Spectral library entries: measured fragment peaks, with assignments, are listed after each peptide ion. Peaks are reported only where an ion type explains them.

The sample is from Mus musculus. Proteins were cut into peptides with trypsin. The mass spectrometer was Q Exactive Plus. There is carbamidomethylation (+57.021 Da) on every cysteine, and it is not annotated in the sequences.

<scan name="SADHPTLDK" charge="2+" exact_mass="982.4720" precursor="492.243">
<mzs>70.066 84.081 86.097 88.040 101.107 110.071 129.102 130.086 131.081 147.112 159.076 171.113 181.097 199.107 215.138 225.098 235.119 244.129 245.110 253.092 262.139 274.102 296.133 324.131 355.695 375.224 383.166 404.201 411.162 413.207 427.217 439.715 448.728 476.268 483.237 508.210 555.315 573.323 591.250 609.260 692.368 694.351 704.337 710.377 722.349 819.358 825.404 837.368</mzs>
<intensities>36 86 49 11 5 100 79 60 47 71 41 3 5 10 3 21 12 5 3 25 32 5 3 3 21 16 45 5 39 14 24 4 9 10 9 4 5 75 10 9 9 4 4 10 4 5 10 17</intensities>
<assignment>"P immonium" "K-NH3 immonium" "L/I immonium" "D immonium" "K immonium" "H immonium" "y1-H2O" "y1-NH3" "a2" "y1" "b2" "int(PT-CO)" "int(PT-H2O)" "int(PT)" "int(TL)" "int(DH-CO)" "int(HP)" "y2-H2O" "y2-NH3" "int(DH)" "y2" "b3" "b6-H2O^2" "int(ADH)" "y6^2" "y3" "a4" "y7-H2O^2" "b4" "y7^2" "int(PTLD)" "y8-H2O^2" "y8^2" "y4" "precursor-H2O^2" "b5" "y5-H2O" "y5" "b6-H2O" "b6" "y6-H2O" "a7" "b7-H2O" "y6" "b7" "b8-H2O" "y7" "b8"</assignment>
</scan>
ID confidence: firm